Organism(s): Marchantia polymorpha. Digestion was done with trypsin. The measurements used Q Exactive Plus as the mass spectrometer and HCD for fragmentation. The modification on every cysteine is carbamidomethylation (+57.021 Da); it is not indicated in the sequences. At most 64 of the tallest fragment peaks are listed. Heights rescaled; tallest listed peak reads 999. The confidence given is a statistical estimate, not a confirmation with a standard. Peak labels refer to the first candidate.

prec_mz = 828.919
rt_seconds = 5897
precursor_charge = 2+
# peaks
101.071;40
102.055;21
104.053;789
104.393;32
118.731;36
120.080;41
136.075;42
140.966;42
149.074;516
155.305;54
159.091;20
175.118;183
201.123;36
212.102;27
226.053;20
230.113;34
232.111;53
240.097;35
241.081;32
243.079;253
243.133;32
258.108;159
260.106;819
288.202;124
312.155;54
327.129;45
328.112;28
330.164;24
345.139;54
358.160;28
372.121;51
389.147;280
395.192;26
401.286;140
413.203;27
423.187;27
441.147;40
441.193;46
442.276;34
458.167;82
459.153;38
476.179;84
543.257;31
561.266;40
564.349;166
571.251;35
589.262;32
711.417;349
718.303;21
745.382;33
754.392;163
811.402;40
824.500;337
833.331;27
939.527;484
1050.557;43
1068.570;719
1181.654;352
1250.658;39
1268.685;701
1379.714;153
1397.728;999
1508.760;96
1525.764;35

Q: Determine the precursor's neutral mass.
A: In daltons, 1655.823, from (m/z − 1.00728) × 2.

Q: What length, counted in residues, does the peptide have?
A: Peptide length = 13 residues.

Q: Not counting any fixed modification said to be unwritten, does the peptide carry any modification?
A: The answer is no.

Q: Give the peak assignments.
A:
175.12 → y1 +R
288.20 → y2 +L
401.29 → y3 +L
564.35 → y4 +Y
711.42 → y5 +F
824.50 → y6 +I
939.53 → y7 +D
1068.57 → y8 +E
1181.65 → y9 +L
1268.69 → y10 +S
1397.73 → y11 +E
260.11 → b2 +MQ
389.15 → b3 +E
476.18 → b4 +S
589.26 → b5 +L
718.30 → b6 +E
833.33 → b7 +D
1050.56 → y8-H2O
1379.71 → y11-H2O
1508.76 → y12-NH3
754.39 → y12-H2O++
243.08 → b2-NH3
372.12 → b3-NH3
458.17 → b4-H2O
459.15 → b4-NH3
571.25 → b5-H2O
232.11 → a2
561.27 → a5
201.12 → int SL
230.11 → int QE-CO
240.10 → int QE-H2O
243.13 → int LE
258.11 → int QE
312.16 → int ESL-H2O
327.13 → int QES-H2O
330.16 → int ESL
345.14 → int QES
358.16 → int LED
101.07 → Imm-Q
102.06 → Imm-E
104.05 → Imm-M
120.08 → Imm-F
136.08 → Imm-Y

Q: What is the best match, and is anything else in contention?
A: MQESLEDIFYLLR
Reliability: 99%
Also possible: none

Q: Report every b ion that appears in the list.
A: b2, b3, b4, b5, b6 and b7.

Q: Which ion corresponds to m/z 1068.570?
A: Assignment for m/z 1068.570: y8, i.e. the last 8 residues (EDIFYLLR), charge 1+.

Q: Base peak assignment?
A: m/z 1397.728 is due to y11, that is, the last 11 residues (ESLEDIFYLLR), charge 1+.